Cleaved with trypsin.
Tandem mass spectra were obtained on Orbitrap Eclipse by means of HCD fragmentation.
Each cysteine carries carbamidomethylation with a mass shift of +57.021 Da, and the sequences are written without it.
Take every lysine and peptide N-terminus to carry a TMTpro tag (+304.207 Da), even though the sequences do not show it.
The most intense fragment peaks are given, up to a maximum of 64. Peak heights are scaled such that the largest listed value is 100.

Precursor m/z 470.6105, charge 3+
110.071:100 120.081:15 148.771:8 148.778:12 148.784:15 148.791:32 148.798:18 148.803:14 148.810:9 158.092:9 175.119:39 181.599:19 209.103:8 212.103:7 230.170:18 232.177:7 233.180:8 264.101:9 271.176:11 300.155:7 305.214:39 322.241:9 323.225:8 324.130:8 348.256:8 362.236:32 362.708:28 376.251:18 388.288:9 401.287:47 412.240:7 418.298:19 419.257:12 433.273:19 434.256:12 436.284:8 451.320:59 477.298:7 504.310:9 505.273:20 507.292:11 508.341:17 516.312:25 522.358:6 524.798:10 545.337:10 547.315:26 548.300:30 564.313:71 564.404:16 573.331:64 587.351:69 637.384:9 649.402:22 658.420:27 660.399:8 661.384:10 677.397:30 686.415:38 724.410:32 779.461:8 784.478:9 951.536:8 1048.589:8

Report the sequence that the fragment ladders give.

The 3+ precursor ion, m/z 470.6105, has neutral mass 1408.810 Da.

Start at 19.018 (water plus a proton) and follow the y series from the C-terminus:
y1 175.119: +156.101 = R
y3 401.287: +226.168 = a gap consistent with L/I + L/I
y(n) 587.351: +186.064 = a gap that may be W, or A + D, or E + G (this step gives no order)
y(n) 724.410: +137.059 = H
y(n) 951.536: +227.126 = a gap that may be A + R, or L/I + N, or Q + V (this step gives no order)
y(n) 1048.589: +97.053 = P
Step from the final y ion to the whole peptide (MH+): 361.23 = G with the terminal +304.21

Reading the b ions from the N-terminus, with a proton (1.007) as the start:
b1 362.236: +361.229 = G with the terminal +304.21
b3 516.312: +154.076 = a gap that may be G + P (this step gives no order)
b4 573.331: +57.019 = G
b5 686.415: +113.084 = L/I

Joining the ladders at b 516.312 and y 951.536: 57.02 = G

The steps fix GPGGLH<186.064><226.168>R, where a mass stands for residues that they leave open. L stands for leucine or isoleucine, which have the same mass.

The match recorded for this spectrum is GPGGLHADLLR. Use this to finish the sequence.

186.064: AD, 186.064 by calculation
226.168: LL, 226.168 by calculation
Whole peptide: calculated 1408.811 Da, measured 1408.810.

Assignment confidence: 0.99
Explained peaks: 110.07 is H immonium, 587.35 is y5, 573.33 is b4, 401.29 is y3, 305.21 is tag ion, 175.12 is y1, 686.42 is b5, 362.24 is b1, 724.41 is y6, 362.71 is y6++, 658.42 is a5, 516.31 is b3, 505.27 is b8++, 271.18 is y2-NH3, 524.80 is y10++, 545.34 is a4, 158.09 is y1-NH3, 209.10 is int HA, 951.54 is y9, 324.13 is int HAD, 1048.59 is y10, 300.16 is int ADL, 212.10 is int PGG, 412.24 is b6++